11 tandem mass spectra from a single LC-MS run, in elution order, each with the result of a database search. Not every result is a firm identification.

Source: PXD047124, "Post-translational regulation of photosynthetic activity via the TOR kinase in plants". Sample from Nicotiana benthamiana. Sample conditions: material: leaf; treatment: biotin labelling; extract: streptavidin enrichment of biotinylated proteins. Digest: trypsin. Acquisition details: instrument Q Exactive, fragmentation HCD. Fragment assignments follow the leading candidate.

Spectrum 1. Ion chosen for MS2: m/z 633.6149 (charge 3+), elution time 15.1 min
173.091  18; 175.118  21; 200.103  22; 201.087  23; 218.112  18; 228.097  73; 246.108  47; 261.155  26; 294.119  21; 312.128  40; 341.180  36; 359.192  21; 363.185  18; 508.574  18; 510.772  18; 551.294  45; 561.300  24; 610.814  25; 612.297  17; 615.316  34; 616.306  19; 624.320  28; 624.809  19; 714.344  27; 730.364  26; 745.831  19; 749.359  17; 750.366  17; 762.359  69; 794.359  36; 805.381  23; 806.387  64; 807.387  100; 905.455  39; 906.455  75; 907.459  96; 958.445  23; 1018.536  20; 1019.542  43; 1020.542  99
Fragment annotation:
175.118	y1
714.344	y6
958.445	y8
745.831	y12 2+
794.359	y13 2+
312.128	b3
762.359	y13-CH4SO 2+
294.119	b3-H2O
Assignment: SSHPPM(+15.99)KC(+57.02)PM(+15.99)AGTFYR
Estimated confidence: less likely
Neutral mass: 1897.823 Da

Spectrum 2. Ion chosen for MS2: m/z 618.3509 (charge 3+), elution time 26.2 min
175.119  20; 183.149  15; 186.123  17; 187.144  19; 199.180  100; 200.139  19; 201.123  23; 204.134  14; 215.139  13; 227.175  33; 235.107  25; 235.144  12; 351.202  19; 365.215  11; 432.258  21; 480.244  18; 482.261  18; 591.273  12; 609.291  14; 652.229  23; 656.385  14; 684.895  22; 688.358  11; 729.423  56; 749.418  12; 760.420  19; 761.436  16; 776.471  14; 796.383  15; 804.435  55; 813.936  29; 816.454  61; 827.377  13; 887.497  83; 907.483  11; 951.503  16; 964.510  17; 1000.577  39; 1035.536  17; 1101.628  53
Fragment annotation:
729.423	y6
365.215	y6 2+
816.454	y7
887.497	y8
1000.577	y9
1101.628	y10
656.385	y12 2+
684.895	y13 2+
749.418	y14 2+
813.936	y15 2+
227.175	b2
199.180	a2
215.139	internal-IT
Assignment: IIEEGPITIASPET(+27.99)VKK
Estimated confidence: more likely than not
Neutral mass: 1852.031 Da

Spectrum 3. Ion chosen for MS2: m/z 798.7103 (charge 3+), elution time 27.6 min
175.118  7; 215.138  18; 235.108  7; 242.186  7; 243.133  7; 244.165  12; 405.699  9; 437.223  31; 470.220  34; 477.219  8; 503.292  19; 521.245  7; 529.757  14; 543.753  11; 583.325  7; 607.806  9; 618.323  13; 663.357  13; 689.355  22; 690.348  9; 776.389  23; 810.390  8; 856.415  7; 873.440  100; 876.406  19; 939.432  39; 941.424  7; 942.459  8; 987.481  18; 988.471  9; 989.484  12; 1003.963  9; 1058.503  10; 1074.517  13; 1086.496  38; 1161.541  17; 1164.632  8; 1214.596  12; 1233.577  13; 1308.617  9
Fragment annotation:
175.118	y1
503.292	y4
618.323	y5
689.355	y6
776.389	y7
873.440	y8
437.223	y8 2+
987.481	y9
1074.517	y10
1161.541	y11
1308.617	y12
663.357	b5
810.390	b6
405.699	b6 2+
939.432	b7
470.220	b7 2+
1086.496	b8
543.753	b8 2+
1233.577	b9
856.415	y8-NH3
1058.503	a8
215.138	internal-TL
235.108	internal-FS
Assignment: VLH(+57.02)QQM(+15.99)EFFSSNPSADTLNR
Estimated confidence: less likely
Could also be: (+57.02)-VLHQQM(+15.99)EFFSSNPSADTLNR (less likely)
Neutral mass: 2393.109 Da

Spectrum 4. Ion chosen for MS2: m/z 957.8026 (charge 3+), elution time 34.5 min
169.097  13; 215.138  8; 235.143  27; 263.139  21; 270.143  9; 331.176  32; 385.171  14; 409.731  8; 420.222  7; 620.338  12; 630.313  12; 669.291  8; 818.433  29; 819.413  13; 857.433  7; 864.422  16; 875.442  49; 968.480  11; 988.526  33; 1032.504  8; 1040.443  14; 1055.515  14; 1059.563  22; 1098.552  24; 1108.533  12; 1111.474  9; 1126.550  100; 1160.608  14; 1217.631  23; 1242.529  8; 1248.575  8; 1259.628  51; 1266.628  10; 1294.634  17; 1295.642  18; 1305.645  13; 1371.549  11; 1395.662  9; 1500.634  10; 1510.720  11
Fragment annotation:
875.442	y7
988.526	y8
1059.563	y9
1160.608	y10
1217.631	y11
1248.575	y24 2+
263.139	b2
968.480	b8
1055.515	b9
1126.550	b10
1294.634	b12
1510.720	b14
857.433	y7-H2O
864.422	y17-H2O 2+
1108.533	b10-H2O
235.143	a2
1098.552	a10
169.097	internal-AP
215.138	internal-LT
270.143	internal-PAT
385.171	internal-PATD
1295.642	b12 13C
Assignment: YVLTGRYDSAPATDGSGTALGWT(+27.99)VAWK
Estimated confidence: more likely than not
Neutral mass: 2870.386 Da

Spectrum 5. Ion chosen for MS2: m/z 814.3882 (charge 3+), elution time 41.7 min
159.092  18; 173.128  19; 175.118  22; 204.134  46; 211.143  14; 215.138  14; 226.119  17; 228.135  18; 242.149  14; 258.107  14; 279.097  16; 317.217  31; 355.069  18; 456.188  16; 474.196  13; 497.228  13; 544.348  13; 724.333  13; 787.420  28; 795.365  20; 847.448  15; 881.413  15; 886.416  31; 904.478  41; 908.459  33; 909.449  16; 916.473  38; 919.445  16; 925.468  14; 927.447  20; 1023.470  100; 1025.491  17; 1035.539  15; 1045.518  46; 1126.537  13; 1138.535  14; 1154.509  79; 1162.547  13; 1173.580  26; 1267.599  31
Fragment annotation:
204.134	y2
317.217	y3
544.348	y5
787.420	y7
916.473	y8
1045.518	y9
1173.580	y10
795.365	b8
908.459	b9
1023.470	b10
1154.509	b11
1267.599	b12
1138.535	b21-H2O 2+
228.135	internal-NL
242.149	internal-LQ
258.107	internal-QE
Assignment: AASALHDELDMLQEENENLLGK at M+1
Estimated confidence: more likely than not
Could also be: AASALHDELDMLQ(+0.98)EENENLLGK (less likely)
Neutral mass: 2440.143 Da (M+1 peak)

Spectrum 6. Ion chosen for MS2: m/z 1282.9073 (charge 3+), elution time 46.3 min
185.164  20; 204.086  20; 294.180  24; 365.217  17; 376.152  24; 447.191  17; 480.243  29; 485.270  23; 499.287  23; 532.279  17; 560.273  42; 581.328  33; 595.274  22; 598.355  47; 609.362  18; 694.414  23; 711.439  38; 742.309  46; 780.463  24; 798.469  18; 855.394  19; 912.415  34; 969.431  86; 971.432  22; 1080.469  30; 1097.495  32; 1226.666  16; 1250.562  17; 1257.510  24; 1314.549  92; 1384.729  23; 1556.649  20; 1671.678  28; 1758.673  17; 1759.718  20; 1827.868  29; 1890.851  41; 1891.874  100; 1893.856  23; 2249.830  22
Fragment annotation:
294.180	y2
365.217	y3
480.243	y4
595.274	y5
742.309	y6
855.394	y7
912.415	y8
969.431	y9
1097.495	y10
1257.510	y11
1314.549	y12
1556.649	y14
1671.678	y15
1758.673	y16
2249.830	y20
485.270	b5
598.355	b6
711.439	b7
798.469	b8
1384.729	b13
1080.469	y10-NH3
581.328	b6-NH3
694.414	b7-NH3
780.463	b8-H2O
185.164	a2
376.152	internal-LM(+15.99)D
Assignment: IVTGNLISLSEQELVDC(+57.02)DTSDNQGC(+57.02)QGGLM(+15.99)DDAFK at M+1
Estimated confidence: almost certain
Mods: carbamidomethylation on C17, carbamidomethylation on C25 and oxidation on M30; Neutral mass: 3845.700 Da (M+1 peak); Order not shown by the fragments: I1-N5, L9-E13, L14-V15, D16-T19, N22-Q23, F34-K35

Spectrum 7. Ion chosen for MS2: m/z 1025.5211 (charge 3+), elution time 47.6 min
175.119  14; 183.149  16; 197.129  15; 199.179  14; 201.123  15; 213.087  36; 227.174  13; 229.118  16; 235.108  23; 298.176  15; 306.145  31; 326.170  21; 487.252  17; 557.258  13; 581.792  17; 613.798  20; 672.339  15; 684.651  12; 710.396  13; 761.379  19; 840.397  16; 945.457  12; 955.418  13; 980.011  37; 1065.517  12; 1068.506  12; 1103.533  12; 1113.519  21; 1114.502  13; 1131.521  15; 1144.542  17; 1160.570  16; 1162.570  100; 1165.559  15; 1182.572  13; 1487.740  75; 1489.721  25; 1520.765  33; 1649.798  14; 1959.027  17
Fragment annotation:
1065.517	y11
1162.570	y12
581.792	y12 2+
1487.740	y15
227.174	b2
1131.521	b11
201.123	y2-NH3
1144.542	y12-H2O
1113.519	b11-H2O
1114.502	b11-NH3
199.179	a2
326.170	internal-IPD
Assignment: IISESNDADVSIVEIPDIPGGSDAFELAAK at M+2
Estimated confidence: about even
Neutral mass: 3073.541 Da (M+2 peak)

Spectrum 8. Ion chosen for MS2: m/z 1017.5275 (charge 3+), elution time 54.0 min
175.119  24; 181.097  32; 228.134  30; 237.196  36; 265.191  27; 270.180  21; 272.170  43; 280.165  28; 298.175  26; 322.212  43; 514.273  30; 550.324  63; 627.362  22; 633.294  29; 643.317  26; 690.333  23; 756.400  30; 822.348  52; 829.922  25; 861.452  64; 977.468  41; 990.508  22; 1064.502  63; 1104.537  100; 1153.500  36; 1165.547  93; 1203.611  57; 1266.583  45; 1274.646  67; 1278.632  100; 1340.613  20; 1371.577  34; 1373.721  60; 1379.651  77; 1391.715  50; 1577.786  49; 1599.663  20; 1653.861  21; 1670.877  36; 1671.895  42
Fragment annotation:
175.119	y1
272.170	y2
514.273	y4
627.362	y5
861.452	y7
990.508	y8
1104.537	y9
1203.611	y10
1274.646	y11
1373.721	y12
1670.877	y15
822.348	b8
1153.500	b11
1266.583	b12
1379.651	b13
1577.786	b15
1653.861	y15-NH3
228.134	internal-IN
270.180	internal-VVA
280.165	internal-PTV-H2O
298.175	internal-PTV
Assignment: M(+15.99)GFAGNVEPSFILPTVVAVNESFINQPR at M+1
Estimated confidence: highly likely
Mods: oxidation on M1; Neutral mass: 3049.561 Da (M+1 peak); Order not shown by the fragments: M1-E8, P9-F11, P14-T15, S22-F23, N25-Q26

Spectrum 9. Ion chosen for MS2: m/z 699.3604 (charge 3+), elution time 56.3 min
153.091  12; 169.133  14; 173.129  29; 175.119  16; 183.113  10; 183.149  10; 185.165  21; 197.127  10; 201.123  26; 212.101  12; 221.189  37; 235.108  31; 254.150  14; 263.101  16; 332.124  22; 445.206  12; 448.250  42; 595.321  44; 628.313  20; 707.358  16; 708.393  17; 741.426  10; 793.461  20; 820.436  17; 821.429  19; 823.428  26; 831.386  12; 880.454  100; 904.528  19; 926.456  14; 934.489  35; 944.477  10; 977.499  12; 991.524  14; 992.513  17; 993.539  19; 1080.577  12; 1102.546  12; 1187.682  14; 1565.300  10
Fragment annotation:
175.119	y1
448.250	y4
595.321	y5
708.393	y6
823.428	y7
880.454	y8
993.539	y9
1080.577	y10
820.436	y15 2+
831.386	b8
944.477	b9
1102.546	b11
212.101	b3-H2O
926.456	b9-H2O
173.129	internal-SI-CO
183.113	internal-SI-H2O
201.123	internal-SI
235.108	internal-FS
Assignment: ATGPEFLDLASIGDLFSVSR at M+1
Estimated confidence: almost certain
Mods: none; Neutral mass: 2095.059 Da (M+1 peak); Order not shown by the fragments: A1-E5, F6-D8, S17-S19

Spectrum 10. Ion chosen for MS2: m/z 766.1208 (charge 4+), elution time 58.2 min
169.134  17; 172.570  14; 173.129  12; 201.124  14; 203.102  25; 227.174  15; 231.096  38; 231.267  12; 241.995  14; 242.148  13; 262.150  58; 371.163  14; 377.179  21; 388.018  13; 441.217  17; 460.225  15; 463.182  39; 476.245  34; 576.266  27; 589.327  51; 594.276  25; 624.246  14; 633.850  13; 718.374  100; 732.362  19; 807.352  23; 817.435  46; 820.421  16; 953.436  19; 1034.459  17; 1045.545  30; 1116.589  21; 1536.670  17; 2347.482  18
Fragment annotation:
262.150	y2
377.179	y3
476.245	y4
589.327	y5
718.374	y6
817.435	y7
1045.545	y9
1116.589	y10
231.096	b2
594.276	b5
463.182	b4-H2O
576.266	b5-H2O
203.102	a2
173.129	internal-SI-CO
201.124	internal-SI
242.148	internal-IQ
Assignment: TEYSIPDASSIQAFM(+15.99)SQAADLVELVDSR at M+2
Estimated confidence: highly likely
Mods: oxidation on M15; Neutral mass: 3060.454 Da (M+2 peak); Order not shown by the fragments: T1-E2, Y3-I5, P6-A18, D20-L21, S27-R28

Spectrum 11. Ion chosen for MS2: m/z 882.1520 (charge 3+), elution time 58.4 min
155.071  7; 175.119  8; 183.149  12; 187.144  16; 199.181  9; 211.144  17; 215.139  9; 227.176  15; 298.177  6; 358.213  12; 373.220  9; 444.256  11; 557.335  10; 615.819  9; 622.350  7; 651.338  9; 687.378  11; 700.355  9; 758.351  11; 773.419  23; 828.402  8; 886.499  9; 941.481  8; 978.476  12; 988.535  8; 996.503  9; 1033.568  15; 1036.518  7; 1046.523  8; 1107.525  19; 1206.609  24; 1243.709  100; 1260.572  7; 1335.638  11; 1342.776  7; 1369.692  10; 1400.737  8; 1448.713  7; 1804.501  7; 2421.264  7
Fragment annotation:
175.119	y1
373.220	y3
444.256	y4
557.335	y5
773.419	y7
886.499	y8
1033.568	y9
1243.709	y11
622.350	y11 2+
1342.776	y12
227.176	b2
988.535	b10
1400.737	b14
199.181	a2
183.149	internal-PL-CO
211.144	internal-PL
358.213	internal-PLF
Assignment: ILLGC(+57.02)GVGFANQAVPLFLSEIAPTR at M+1
Estimated confidence: highly likely
Mods: carbamidomethylation on C5; Neutral mass: 2643.434 Da (M+1 peak); Order not shown by the fragments: L3-A10, N11-A13, P15-L16, S19-E20, P23-T24